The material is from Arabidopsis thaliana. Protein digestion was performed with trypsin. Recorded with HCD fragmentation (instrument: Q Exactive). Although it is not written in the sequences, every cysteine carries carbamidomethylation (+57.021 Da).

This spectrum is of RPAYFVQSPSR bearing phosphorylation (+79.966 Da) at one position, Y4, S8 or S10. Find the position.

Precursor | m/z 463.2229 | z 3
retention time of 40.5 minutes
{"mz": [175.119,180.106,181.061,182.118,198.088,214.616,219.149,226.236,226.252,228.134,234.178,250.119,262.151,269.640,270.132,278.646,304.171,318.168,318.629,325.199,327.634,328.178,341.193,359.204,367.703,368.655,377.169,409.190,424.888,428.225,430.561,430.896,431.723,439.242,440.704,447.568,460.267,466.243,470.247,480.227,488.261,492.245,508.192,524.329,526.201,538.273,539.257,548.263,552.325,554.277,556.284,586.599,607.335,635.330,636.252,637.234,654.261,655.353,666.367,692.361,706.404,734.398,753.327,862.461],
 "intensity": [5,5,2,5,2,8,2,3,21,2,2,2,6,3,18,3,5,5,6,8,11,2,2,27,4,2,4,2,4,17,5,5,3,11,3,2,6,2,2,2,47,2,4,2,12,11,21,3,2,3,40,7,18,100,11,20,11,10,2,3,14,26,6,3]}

What is seen for y_3++ at 180.106, y_2 at 262.151 and y_3 at 359.204 fits S8 and does not fit S10. For b_4 at 488.261, b_5 at 635.330 and b_6 at 734.398, S8 gives a match and placement on Y4 gives none. It is on S8, making the peptide RPAYFVQS(+79.97)PSR.

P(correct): 0.99
Peak annotations:
175.119	y_1
262.151	y_2
359.204	y_3
180.106	y_3++
526.201	y_4
654.261	y_5
327.634	y_5++
753.327	y_6
377.169	y_6++
325.199	b_3
488.261	b_4
635.330	b_5
318.168	b_5++
734.398	b_6
367.703	b_6++
862.461	b_7
341.193	y_3-H2O
428.225	y_4-H3PO4
508.192	y_4-H2O
214.616	y_4-H3PO4++
556.284	y_5-H3PO4
636.252	y_5-H2O
637.234	y_5-NH3
278.646	y_5-H3PO4++
318.629	y_5-H2O++
655.353	y_6-H3PO4
328.178	y_6-H3PO4++
368.655	y_6-NH3++
470.247	b_4-H2O
466.243	b_8-H3PO4++
460.267	a_4
607.335	a_5
706.404	a_6
430.561	prec-H3PO4+++
228.134	internal-VQ
430.896	prec-H3PO4+++ 13C